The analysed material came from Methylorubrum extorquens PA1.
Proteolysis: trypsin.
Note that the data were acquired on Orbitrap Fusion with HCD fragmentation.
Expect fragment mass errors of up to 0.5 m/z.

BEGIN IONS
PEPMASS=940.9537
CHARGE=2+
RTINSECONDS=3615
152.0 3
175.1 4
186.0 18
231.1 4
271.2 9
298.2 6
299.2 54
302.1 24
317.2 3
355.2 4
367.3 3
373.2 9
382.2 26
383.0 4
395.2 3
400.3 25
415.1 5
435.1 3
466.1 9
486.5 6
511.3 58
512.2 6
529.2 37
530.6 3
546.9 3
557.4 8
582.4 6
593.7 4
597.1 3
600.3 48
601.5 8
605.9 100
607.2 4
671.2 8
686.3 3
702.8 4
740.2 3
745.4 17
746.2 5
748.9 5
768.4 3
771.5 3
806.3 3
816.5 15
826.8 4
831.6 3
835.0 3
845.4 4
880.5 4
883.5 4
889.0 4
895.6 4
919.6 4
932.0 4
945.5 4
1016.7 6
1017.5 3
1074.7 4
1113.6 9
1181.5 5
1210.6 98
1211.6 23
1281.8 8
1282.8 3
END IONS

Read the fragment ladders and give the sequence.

The precursor, m/z 940.9537 with charge state 2+, has neutral mass 1879.893 Da.

y series, read from the C-terminus, starting from water plus a proton (19.018):
y1 175.1: +156.1 = R
y3 317.2: +142.1 = possibly A + A
y? 745.4: +428.2 = residues left unassigned
y? 816.5: +71.1 = A
y? 945.5: +129.0 = E
y? 1016.7: +71.2 = A
y? 1113.6: +96.9 = P
y? 1210.6: +97.0 = P
y? 1281.8: +71.2 = A
Difference between MH+ and the last y ion: 599.1 = residues left unassigned

The b series goes from the N-terminus, and its starting value is a proton (1.007):
b2 186.0: +185.0 = possibly A + N, or G + K/Q
b3 299.2: +113.2 = L/I
b4 400.3: +101.1 = T
b5 529.2: +128.9 = E
b6 600.3: +71.1 = A
b7 671.2: +70.9 = A
b8 768.4: +97.2 = P

Partial sequence: (185.0 Da)LTEAAPPAEA(428.2 Da)(142.1 Da)R. L stands for leucine or isoleucine, which have the same mass.

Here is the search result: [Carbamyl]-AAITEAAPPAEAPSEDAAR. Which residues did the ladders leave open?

The gap of 185.0 is [Carbamyl]-AA, calculated 185.080.
The gap of 428.2 is PSED, calculated 428.154.
The gap of 142.1 is AA, calculated 142.074.
Its calculated mass is 1879.891 Da, and the precursor gives 1879.893.

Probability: 0.90
Fragment assignments:
m/z 175.1: y1
m/z 317.2: y3
m/z 745.4: y7
m/z 816.5: y8
m/z 945.5: y9
m/z 1016.7: y10
m/z 1113.6: y11
m/z 557.4: y11(2+)
m/z 1210.6: y12
m/z 605.9: y12(2+)
m/z 1281.8: y13
m/z 186.0: b2
m/z 299.2: b3
m/z 400.3: b4
m/z 529.2: b5
m/z 600.3: b6
m/z 671.2: b7
m/z 768.4: b8
m/z 382.2: b4-H2O
m/z 511.3: b5-H2O
m/z 582.4: b6-H2O
m/z 271.2: a3
m/z 932.0: parent-H2O(2+)
m/z 512.2: b5-H2O+i
m/z 601.5: b6+i
m/z 1211.6: y12+i
m/z 1282.8: y13+i